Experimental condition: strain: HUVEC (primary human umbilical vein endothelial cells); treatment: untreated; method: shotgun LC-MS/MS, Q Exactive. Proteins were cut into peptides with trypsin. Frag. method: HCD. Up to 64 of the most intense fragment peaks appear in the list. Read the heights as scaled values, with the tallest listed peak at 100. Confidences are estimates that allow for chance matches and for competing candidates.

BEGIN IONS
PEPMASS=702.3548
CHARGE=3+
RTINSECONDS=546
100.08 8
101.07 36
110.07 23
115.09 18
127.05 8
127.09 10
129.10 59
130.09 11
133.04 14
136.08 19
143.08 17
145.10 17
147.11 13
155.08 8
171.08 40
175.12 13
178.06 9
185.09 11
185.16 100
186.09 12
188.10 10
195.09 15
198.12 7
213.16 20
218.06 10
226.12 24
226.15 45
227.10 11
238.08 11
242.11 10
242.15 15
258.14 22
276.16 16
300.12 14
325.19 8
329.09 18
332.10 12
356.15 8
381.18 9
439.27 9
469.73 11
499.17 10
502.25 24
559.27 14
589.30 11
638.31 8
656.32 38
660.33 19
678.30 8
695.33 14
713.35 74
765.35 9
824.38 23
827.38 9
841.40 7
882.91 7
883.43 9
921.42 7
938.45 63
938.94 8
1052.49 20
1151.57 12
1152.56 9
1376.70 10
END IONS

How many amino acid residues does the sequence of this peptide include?
20 residues long.

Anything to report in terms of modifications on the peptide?
Yes. What should be reported: carbamidomethylation on C5.

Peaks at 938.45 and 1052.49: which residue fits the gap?
The gap is 114.04, which matches asparagine (N), residue mass 114.04.

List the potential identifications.
VIQGC[Carbamidomethyl]GNPKVNPQGPGPEEK, 0.99

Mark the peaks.
imm Q	101.07
int. GP-CO	127.09
y1-H2O	129.10
y1-NH3	130.09
imm C(cam)	133.04
y1	147.11
int. GP	155.08
a2	185.16
int. QG	186.09
int. PQ-CO	198.12
b2	213.16
int. GC[Carbamidomethyl]	218.06
int. PQ	226.12
int. PK	226.15
int. PE	227.10
int. IQ	242.15
y2-H2O	258.14
y2	276.16
int. C[Carbamidomethyl]GN	332.10
int. PEE	356.15
int. PGPE	381.18
int. NPKV	439.27
y9 2+	469.73
y4	502.25
y5	559.27
y6-H2O	638.31
y6	656.32
y7-H2O	695.33
y7	713.35
y8-NH3	824.38
y8	841.40
y17 2+	882.91
y9-NH3	921.42
y9	938.45
y10	1052.49
y11	1151.57
y13	1376.70